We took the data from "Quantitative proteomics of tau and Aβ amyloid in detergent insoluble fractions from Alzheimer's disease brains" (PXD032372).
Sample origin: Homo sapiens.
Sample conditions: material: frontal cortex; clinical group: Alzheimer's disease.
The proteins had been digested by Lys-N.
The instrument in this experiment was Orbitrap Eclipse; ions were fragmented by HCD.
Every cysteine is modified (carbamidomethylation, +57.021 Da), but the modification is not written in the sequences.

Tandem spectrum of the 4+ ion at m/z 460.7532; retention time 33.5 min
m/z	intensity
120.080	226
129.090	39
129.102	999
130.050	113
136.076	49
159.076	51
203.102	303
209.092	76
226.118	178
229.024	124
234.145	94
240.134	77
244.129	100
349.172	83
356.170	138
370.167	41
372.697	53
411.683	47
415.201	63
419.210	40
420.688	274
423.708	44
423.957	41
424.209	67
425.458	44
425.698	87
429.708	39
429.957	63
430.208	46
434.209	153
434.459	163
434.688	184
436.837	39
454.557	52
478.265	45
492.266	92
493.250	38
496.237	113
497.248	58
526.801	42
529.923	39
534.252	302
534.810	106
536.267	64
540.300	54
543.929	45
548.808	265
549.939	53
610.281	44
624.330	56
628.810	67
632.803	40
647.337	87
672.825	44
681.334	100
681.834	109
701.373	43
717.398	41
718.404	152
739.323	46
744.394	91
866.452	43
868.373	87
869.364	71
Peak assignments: 534.252 (y4) | 647.337 (y5 +I) | 744.394 (y6 +P) | 372.697 (y6 2+) | 492.266 (b9 2+) | 548.808 (b10 2+ +I) | 130.050 (y1-H2O) | 240.134 (b2-NH3) | 120.080 (b2-H2O 2+) | 540.300 (b10-NH3 2+) | 226.118 (internal VSG-H2O) | 244.129 (internal VSG)
First choice: KQVSGPERTIPITREE - 90%
PTMs: none
Molecular formula: C78H134N24O27
Mass error: -0.7 ppm
Explained intensity: 25%
Cleavages seen: 4 of 15
Protein match: Alpha-crystallin B chain (CRYAB, P02511)
Residues: 150-165
Measured neutral mass: 1838.984 Da
Order not fixed by the main ion series: K1-T9, T13-E16